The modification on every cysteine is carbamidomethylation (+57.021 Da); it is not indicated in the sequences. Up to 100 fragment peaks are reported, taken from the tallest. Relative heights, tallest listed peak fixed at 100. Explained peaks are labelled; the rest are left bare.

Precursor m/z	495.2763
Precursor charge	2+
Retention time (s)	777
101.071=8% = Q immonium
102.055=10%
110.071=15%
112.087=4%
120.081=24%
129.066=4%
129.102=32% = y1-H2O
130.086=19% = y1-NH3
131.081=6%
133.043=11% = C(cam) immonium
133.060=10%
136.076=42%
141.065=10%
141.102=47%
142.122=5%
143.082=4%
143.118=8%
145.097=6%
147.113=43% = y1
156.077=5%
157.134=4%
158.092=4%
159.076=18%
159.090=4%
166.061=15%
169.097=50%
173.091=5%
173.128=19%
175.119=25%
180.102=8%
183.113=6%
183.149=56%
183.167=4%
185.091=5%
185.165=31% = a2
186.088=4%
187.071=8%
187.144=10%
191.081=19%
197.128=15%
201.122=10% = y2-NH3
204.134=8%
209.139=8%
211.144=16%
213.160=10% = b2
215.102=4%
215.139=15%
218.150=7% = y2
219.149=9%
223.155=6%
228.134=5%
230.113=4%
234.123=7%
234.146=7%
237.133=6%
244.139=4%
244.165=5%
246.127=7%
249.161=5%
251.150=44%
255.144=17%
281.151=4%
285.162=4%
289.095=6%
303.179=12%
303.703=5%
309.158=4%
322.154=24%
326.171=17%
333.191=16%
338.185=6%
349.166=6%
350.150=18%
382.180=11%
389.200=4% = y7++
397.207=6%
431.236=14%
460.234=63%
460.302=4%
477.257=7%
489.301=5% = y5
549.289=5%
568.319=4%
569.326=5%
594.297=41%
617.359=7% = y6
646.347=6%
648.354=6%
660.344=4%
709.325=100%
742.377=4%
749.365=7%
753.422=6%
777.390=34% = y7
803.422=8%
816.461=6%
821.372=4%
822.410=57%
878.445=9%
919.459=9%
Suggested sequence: VLCQSIAAK
Certainty: 90%
Cleavages seen: 5 of 8
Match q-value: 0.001
Order not fixed by the main ion series: V1-L2, S5-A7
Likely interfering peptide: APIDYQGAR, 2+, precursor 495.75. Ions: 169.10 b2; 175.12 y1; 303.18 y3; 397.21 b4; 431.24 y4; 594.30 y5; 709.33 y6; 822.41 y7; 919.46 y8

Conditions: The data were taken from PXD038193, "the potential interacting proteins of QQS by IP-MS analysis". The sample material stems from Arabidopsis thaliana. Conditions of this sample: material: anthers; time: flower stage 12-15; genotype: wild type; extract: anti-FLAG immunoprecipitation. The sample was digested using trypsin. Data were collected with HCD fragmentation on LTQ.